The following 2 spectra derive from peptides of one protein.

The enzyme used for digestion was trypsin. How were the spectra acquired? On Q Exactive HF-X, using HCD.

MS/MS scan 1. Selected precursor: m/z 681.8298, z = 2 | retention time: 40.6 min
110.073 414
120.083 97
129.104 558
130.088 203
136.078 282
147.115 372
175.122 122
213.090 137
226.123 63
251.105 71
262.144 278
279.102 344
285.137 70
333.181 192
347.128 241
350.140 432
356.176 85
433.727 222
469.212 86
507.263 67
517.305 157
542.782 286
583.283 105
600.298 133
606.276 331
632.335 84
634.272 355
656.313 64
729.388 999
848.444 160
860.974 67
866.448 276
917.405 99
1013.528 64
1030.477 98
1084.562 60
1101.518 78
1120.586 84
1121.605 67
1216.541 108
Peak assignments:
ion	m/z
y1 +K	147.12
y2 +D	262.14
y3 +A	333.18
y5 +AL	517.31
y6 +D	632.34
y7 +P	729.39
y8 +H	866.45
y8++	433.73
y9 +F	1013.53
y9++	507.26
y10 +A	1084.56
y10++	542.78
y11++ +D	600.30
b2 +YD	279.10
b3 +A	350.14
b5 +FH	634.27
b9	1030.48
b10 +A	1101.52
b11 +D	1216.54
y1-H2O	129.10
y1-NH3	130.09
y8-H2O	848.44
a2	251.11
a5	606.28
internal PD	213.09
internal FH	285.14
internal AFH	356.18
internal PDALAD	583.28
H immonium	110.07
F immonium	120.08
Y immonium	136.08
Ranked matches:
#1 YDAFHPDALADK	0.99

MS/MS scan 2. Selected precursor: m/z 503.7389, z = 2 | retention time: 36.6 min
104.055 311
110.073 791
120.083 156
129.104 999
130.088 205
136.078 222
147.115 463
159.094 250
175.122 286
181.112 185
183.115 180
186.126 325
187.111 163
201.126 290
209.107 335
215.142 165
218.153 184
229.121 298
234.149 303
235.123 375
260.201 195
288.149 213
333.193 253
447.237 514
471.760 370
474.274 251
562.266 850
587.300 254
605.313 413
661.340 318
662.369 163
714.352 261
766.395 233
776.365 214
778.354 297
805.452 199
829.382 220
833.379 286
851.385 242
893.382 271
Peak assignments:
ion	m/z
y1 +K	147.12
y2 +S	234.15
y6	778.35
y7 +D	893.38
b2 +ID	229.12
y1-H2O	129.10
y1-NH3	130.09
y6-CH4SO	714.35
y7-CH4SO	829.38
a2	201.13
M immonium	104.06
F immonium	120.08
Y immonium	136.08
Ranked matches:
#1 IDSYFM[Oxidation]SK	0.99
Likely also present: HPAALDMDVDNTGR (3+, m/z 504.58): y1 175.12, b2 235.12, y3 333.19, y4 447.24, y5 562.27, b6 605.31, y6 661.34, y7 776.37, b8 851.39

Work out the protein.
Protein DltD (dltD, A0A291KH91, Brochothrix thermosphacta).

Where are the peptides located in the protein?
YDAFHPDALADK (76-87), IDSYFMSK (401-408).

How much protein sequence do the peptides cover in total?
20/414 residues (5%).